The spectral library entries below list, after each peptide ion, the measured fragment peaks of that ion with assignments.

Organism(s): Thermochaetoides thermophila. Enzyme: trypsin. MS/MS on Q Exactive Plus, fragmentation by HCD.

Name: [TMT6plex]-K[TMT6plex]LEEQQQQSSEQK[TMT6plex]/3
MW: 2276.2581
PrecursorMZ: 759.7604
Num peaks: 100
101.071 6 imm Q
173.469 22
176.160 5
195.077 5
230.170 54 whole tag
240.098 11
257.124 6 int. QQ
280.221 7
294.217 8 b1++
330.270 5
336.763 5
368.157 4
376.276 47 y1
401.286 5
415.281 27 b3++
459.249 5 y6-H2O++
465.805 15
479.803 26 b4++
487.310 7 y2-NH3
488.313 10
504.335 44 y2
523.276 7 y7-H2O++
529.835 24
543.332 4
543.832 48 b5++
552.344 21
562.377 4
587.428 16 b1
593.365 4
593.864 33
599.352 5 b6-NH3++
599.859 6 b6-NH3++ iso1
607.363 9
607.862 76 b6++
615.369 6 y3-H2O
616.375 36
633.378 24 y3
649.383 5
649.888 6
657.894 32
663.379 12 b7-NH3++
671.392 9
671.891 72 b7++
680.404 22
700.514 6 b2
702.399 6 y4-H2O
713.411 7
720.410 56 y4
725.040 4
727.407 8 b8-NH3++
735.921 45 b8++
738.361 5
742.410 7
748.084 12
748.413 25
751.405 10
751.897 6
753.416 5
753.757 25 prec-H2O+++
754.087 77 prec-NH3+++
770.433 5 b9-H2O++
770.925 9 b9-NH3++
779.440 13 b9++
789.433 6 y5-H2O
804.482 4
806.436 4
807.442 100 y5
813.947 6 b10-H2O++
823.455 4
829.556 14 b3
878.469 4 b11-H2O++
878.966 5 b11-NH3++
879.471 6 b11-NH3++ iso1
887.475 10 b11++
900.467 4
917.484 8 y6-H2O
918.476 22 y6-NH3
930.613 7
934.496 4
935.502 47 y6
942.990 6 b12-NH3++
952.003 7
958.600 17 b4
975.623 4
1024.555 5
1028.516 5
1043.558 7
1046.537 12 y7-NH3
1051.567 10
1052.062 22
1058.661 4 a5
1060.075 13
1060.575 32
1063.562 27 y7
1086.658 27 b5
1174.596 5 y8-NH3
1186.741 6
1191.614 7 y8
1214.712 16 b6
1342.774 11 b7
Assignment confidence: confident, 99%

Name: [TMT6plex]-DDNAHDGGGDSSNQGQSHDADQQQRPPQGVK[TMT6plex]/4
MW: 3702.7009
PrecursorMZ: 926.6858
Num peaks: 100
110.071 19 imm H
138.054 18
163.059 13
168.065 10
173.465 73
173.474 25
178.053 6
186.076 9
204.087 31
230.170 27 whole tag
240.097 9
253.093 8 int. HD
313.102 7
376.275 12 y1
427.768 10 y6++
449.198 12 b6++
449.699 15
460.225 24 b2
532.365 9 y3
534.729 8 b9++
574.269 9 b3
592.246 25 b10++
611.656 12 y14+++
617.306 7 a4
635.761 9 b11++
637.386 7
640.668 7 y15+++
645.307 27 b4
661.266 9
689.397 7 y10-NH3++
697.908 51 y10++
703.032 10
727.294 10 b13-H2O++
727.787 13 b13-NH3++
730.394 7
736.298 22 b13++
739.043 9
744.810 10
754.366 10 a5
782.362 16 b5
783.062 7 y19+++
790.941 49 y12++
800.332 24 b14++
828.839 15 b15++
837.855 7
840.468 100
841.083 14 y21+++
848.455 53 y13++
854.531 39 y6
858.450 11
878.881 6
879.763 8
880.280 8
884.351 7 b16-NH3++
892.868 14 b16++
897.391 35 b6
913.665 6
916.984 45 y14++
917.916 11
918.181 20
918.424 33
922.178 10 prec-H2O++++
922.431 69 prec-NH3++++
922.678 78 prec-NH3++++ iso1
928.381 7
930.772 9
936.446 10 y25+++
960.499 55 y15++
968.783 6
974.791 8 y26+++
975.470 8
990.918 9
996.899 8
1020.803 7
1024.527 6 y16++
1025.026 18
1043.555 7
1044.528 7 y17-NH3++
1053.038 46 y17++
1062.424 9 b19++
1076.492 8
1082.503 7
1108.074 7 y18-H2O++
1108.561 8 y18-NH3++
1109.049 10
1117.057 7 y18++
1155.958 16
1166.077 6
1174.085 14 y19++
1177.521 9
1178.193 7
1182.864 18
1183.496 21 b10
1183.867 19
1205.593 7
1261.120 8 y21++
1367.641 8
1404.164 11 y25++
1695.114 7
1931.330 9
Assignment confidence: confident, 99%

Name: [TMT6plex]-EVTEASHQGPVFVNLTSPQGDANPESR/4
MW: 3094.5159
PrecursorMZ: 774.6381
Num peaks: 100
110.071 14 imm H
115.087 8
120.081 21 imm F
136.076 5
141.102 4
169.097 7
169.133 4 int. PV-CO
171.077 9
173.469 26
175.119 12 y1
185.092 3 int. SP
197.128 4 int. PV
198.124 6 int. PQ-CO
214.119 6 int. VN
219.149 3
226.119 18 int. PQ
228.134 4 int. NL
230.170 14 whole tag
248.181 6
262.151 17 y2
283.139 4 int. QGP
286.176 7
311.171 7
344.197 4 int. PVF
359.213 5 b1
361.187 5 int. FVN
376.276 8
398.168 6 int. PQGD
458.282 4 b2
471.220 6 y4-NH3
473.329 4
478.216 6 y9-H2O++
478.257 4
483.248 3 b7-H2O++
488.247 26 y4
492.253 7 b7++
499.344 4
500.768 7
527.236 7 y10-NH3++
535.747 34 y10++
542.286 5
556.283 24 b8++
559.330 4 b3
576.284 3 b9-NH3++
579.264 3 y11++
583.247 4 int. PQGDAN
584.794 35 b9++
602.290 9 y5
613.661 3
633.319 9 b10++
661.343 6
668.858 40
673.327 36 y6
682.855 94 b11++
688.375 9 b4
733.880 4
734.388 6
742.392 43
747.880 4 b12-NH3++
755.888 5
756.389 100 b12++
759.410 11 b5
788.354 11 y7
791.926 13
805.422 5
805.924 51 b13++
828.432 6 b6-H2O
840.434 3
845.375 57 y8
846.458 21
848.948 9
854.434 6 b14-NH3++
862.447 5
862.945 87 b14++
865.431 3
889.475 5
890.464 3
905.488 4
919.486 14 b15++
943.478 4
955.505 4 a7
956.408 12 y9-NH3
961.001 8 b16-H2O++
961.508 10 b16-H2O++ iso1
965.491 4 b7-H2O
973.434 23 y9
983.504 19 b7
996.020 6
1000.528 3
1004.519 3 b17-H2O++
1035.451 4
1053.465 5 y10-NH3
1070.487 87 y10
1111.559 13 b8
1134.564 5
1157.519 24 y11
1168.581 9 b9
1222.544 3
1258.570 14 y12
1392.682 4
Assignment confidence: confident, 99%

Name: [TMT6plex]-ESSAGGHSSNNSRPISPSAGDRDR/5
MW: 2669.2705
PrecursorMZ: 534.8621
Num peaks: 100
110.071 68 imm H
112.087 3 imm R-NH3
140.143 2
149.045 8
167.055 15
167.093 5 int. GH-CO
173.462 9
173.472 18
175.119 17 y1
183.149 3
195.087 5 int. GH
221.084 3
223.064 5
223.627 8 y3++
225.043 3
225.098 2 int. HS
230.170 5 whole tag
239.095 11
239.114 2
252.108 3 int. GGH
281.050 15
293.656 3
299.061 100
344.976 7
359.028 17
359.212 3 b1
376.276 4
414.214 11
415.037 40
428.208 7 b7++
428.239 3 b2-H2O
428.702 2 y8-NH3++
437.213 7 y8++
446.245 6 b2
450.278 2
457.730 2
471.728 3 b8++
480.730 7 y9++
484.486 5
484.734 5
488.987 7
489.238 10
500.904 3 b13+++
503.108 14
505.286 3 a3
515.267 8 b3-H2O
517.751 3
531.004 3
531.258 8 prec-H2O^5
531.460 7 prec-NH3^5
531.660 9 prec-NH3^5 iso1
531.861 4 prec-NH3^5 iso2
537.271 3 y10++
547.940 4 y15+++
562.379 3
569.327 3
571.286 3
572.266 3 b10++
573.267 3
576.319 4 a4
576.793 3 y11-H2O++
576.951 16 y16+++
585.797 18 y11++
593.959 4
596.290 4
599.959 7 b16+++
600.290 13 y5-H2O
601.268 7 y5-NH3
604.315 12 b4
605.961 53 y17+++
609.291 5
612.781 2
624.799 2
628.845 3
629.295 3
643.310 3
645.645 3
645.978 5
646.292 4
655.651 3
659.311 2
661.335 20 b5
683.659 3
689.998 5
690.362 6 a6
700.348 4 b6-H2O
704.921 3
718.358 45 b6
734.357 2
759.341 6 y7-NH3
772.877 2
777.870 3
812.881 4
821.382 8
830.389 4
856.412 6 y16-NH3++
890.927 4 b16-NH3++
899.933 6 y17-NH3++
943.450 3
1933.157 5
Assignment confidence: confident, 99%